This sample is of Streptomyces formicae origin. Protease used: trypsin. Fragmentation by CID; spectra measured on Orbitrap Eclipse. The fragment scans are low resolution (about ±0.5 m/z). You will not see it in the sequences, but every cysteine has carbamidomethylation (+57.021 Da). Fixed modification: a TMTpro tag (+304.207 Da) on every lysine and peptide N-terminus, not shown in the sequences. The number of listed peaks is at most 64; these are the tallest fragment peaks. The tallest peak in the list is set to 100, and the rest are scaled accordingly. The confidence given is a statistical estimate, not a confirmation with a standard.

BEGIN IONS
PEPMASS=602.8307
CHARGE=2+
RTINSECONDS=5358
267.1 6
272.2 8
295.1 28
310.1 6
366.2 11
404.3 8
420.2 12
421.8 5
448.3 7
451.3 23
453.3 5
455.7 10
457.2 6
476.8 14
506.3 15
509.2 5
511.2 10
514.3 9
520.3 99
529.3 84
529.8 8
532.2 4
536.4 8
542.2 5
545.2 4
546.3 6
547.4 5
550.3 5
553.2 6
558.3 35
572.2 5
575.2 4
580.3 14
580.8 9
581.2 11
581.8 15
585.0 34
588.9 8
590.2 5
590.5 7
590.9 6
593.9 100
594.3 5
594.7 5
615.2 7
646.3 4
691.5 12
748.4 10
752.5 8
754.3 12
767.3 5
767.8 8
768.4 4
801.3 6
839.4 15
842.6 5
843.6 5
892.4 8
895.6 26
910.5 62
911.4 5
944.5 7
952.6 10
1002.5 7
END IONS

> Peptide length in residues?
9 residues long.

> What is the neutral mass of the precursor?
First m/z − 1.00728, then × 2: 1203.647 Da.

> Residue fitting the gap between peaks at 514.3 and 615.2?
Between the peaks lies a gap of 100.9, matching threonine (T), for which the residue mass is 101.0.

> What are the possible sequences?
  VSVTGFGSF	99%

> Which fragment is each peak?
precursor-H2O++: 593.9
b6+: 895.6
b4+: 691.5
b5+: 748.4
b7+: 952.6
y5+: 514.3
b1+: 404.3
b3+: 590.5
y6+: 615.2
y4+: 457.2
y3+: 310.1
y8+: 801.3

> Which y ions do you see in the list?
y3, y4, y5, y6 and y8.

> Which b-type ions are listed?
b1, b3, b4, b5, b6 and b7.

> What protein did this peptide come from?
DNA-binding protein HU 2 (KY5_5733, A0A291QGC7), residues 41 to 49; the same sequence is also encoded elsewhere (other genes: 1).